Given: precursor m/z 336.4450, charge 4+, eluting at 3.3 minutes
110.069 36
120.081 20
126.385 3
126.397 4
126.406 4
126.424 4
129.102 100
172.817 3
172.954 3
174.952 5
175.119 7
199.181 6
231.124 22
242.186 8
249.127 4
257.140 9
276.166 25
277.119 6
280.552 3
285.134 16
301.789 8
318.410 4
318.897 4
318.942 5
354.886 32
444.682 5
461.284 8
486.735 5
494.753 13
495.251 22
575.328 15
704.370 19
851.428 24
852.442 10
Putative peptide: LLKHFENGKTR - 0.99
Modifications: none | Bonds covered: 6 of 10 | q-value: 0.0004 | Neutral mass: 1341.751 Da | Stretches of unproven order: L1-K3, H4-F5, G8-K9
Fragment ions: {"y1+": 175.12, "y2+": 276.17, "y4+": 461.28, "y5+": 575.33, "y6+": 704.37, "y8++": 494.75, "a2+": 199.18, "H immonium": 110.07, "F immonium": 120.08}

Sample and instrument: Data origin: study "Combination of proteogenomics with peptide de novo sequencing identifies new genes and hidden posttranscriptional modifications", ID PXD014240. Derived from Sordaria macrospora. Experimental condition: strain: R19027 (wild type); genotype: wild type; genome: PRJNA391581; material: mycelium; time: 7 days; medium: BMM liquid medium; method: trypsin digestion, pH 8. Proteins were subjected to digestion with trypsin.